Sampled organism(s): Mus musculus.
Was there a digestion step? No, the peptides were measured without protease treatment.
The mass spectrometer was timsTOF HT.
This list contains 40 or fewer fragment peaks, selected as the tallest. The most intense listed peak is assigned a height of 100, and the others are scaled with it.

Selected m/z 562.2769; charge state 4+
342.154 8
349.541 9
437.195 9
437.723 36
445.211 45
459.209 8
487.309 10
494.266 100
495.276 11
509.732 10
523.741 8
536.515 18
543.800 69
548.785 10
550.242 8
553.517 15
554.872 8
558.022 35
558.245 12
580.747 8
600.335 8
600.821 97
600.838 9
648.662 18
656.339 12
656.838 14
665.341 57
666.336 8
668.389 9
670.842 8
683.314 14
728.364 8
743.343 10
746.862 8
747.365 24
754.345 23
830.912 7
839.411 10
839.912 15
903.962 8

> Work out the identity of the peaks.
y8 2+	494.266
y10 2+	600.821
y9 2+	543.800
y11 2+	665.341
y7 2+	437.723
prec-NH3 4+	558.022
b7	754.345
y14 2+ 13C	839.912
b6	683.314
y11-NH3 2+	656.838
y11-H2O 2+	656.339
y4	487.309
y14 2+	839.411
b10 2+	580.747
y6-NH3	728.364
y12 2+	746.862
b6 2+	342.154
b8 2+	459.209
y14-NH3 2+	830.912

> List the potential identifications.
SSEHKNAYENVLEEEGRVR - very high

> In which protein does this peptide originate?
PDZK1-interacting protein 1 (Pdzk1ip1, Q9CQH0), residues 92 to 110.

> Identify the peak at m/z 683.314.
The ion observed at m/z 683.314 is b6. It represents the first 6 residues (SSEHKN), charge 1+.

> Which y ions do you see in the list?
y4, y7, y8, y9, y10, y11, y12 and y14.